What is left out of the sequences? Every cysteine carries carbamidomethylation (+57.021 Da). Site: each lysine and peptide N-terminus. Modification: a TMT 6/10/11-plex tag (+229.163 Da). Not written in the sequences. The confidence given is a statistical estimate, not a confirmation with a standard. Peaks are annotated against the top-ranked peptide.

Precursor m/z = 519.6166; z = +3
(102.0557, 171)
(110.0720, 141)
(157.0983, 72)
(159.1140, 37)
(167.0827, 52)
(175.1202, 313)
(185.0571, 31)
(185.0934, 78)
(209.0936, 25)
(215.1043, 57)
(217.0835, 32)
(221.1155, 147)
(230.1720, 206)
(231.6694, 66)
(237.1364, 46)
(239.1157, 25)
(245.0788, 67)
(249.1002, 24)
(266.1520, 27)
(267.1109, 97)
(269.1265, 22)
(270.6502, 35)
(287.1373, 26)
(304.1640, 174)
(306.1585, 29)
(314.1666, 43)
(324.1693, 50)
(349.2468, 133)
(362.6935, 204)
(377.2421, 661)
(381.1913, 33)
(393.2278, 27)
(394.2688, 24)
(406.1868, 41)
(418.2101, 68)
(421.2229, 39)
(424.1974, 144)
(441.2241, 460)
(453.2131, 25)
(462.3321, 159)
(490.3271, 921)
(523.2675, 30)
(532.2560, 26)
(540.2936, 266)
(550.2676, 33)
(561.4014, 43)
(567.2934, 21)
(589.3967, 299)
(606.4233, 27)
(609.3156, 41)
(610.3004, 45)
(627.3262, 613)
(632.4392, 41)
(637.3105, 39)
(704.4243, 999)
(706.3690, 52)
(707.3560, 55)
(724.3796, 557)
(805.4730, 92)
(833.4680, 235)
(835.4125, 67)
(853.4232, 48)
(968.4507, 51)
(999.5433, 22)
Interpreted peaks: y1 +R 175.1202 | y2 +E 304.1640 | y3 +H 441.2241 | y3 2+ 221.1155 | y4 +V 540.2936 | y4 2+ 270.6502 | y5 +S 627.3262 | y5 2+ 314.1666 | y6 +P 724.3796 | y6 2+ 362.6935 | y7 +E 853.4232 | y8 +D 968.4507 | b1 +F 377.2421 | b2 +I 490.3271 | b3 +V 589.3967 | b4 +D 704.4243 | b5 +E 833.4680 | y2-NH3 287.1373 | y3-NH3 424.1974 | y4-NH3 523.2675 | y5-H2O 609.3156 | y5-NH3 610.3004 | y6-H2O 706.3690 | y6-NH3 707.3560 | y7-H2O 835.4125 | y7-H2O 2+ 418.2101 | b7-H2O 999.5433 | a1 349.2468 | a2 462.3321 | a3 561.4014 | a5 805.4730 | int. PS-CO 157.0983 | int. PS-H2O 167.0827 | int. PS 185.0934 | int. VD 215.1043 | int. DE-CO 217.0835 | int. VH 237.1364 | int. HE-CO 239.1157 | int. DE 245.0788 | int. HE-H2O 249.1002 | int. HE 267.1109 | int. SVH-H2O 306.1585 | int. SVH 324.1693 | int. PSVH 421.2229 | int. SVHE 453.2131 | int. PSVHE 550.2676 | E immonium 102.0557 | H immonium 110.0720 | cleaved tag 230.1720
Best match: FIVDEPSVHER [almost certain]
Modifications: only the fixed ones; Molecular formula: C67[13C]4H110N17[15N]O21; Precursor error: +5.3 ppm; Matched intensity: 94%; Backbone bonds with an ion: 10 of 10; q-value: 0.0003; From protein: Phosphoenolpyruvate carboxykinase (ATP) (pckA, B8FZX0); Position in protein: 48-58; Order not fixed by the main ion series: none

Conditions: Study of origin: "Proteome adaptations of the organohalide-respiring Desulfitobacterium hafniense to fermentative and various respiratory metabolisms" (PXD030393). The sample originates from Desulfitobacterium hafniense DCB-2. Sample details: strain: DCB-2; material: cells; extract: OFF-Gel peptide fraction; fraction: 03. Enzymatic digestion was performed using trypsin. Instrument used: Orbitrap Fusion Lumos. Fragmentation used: HCD.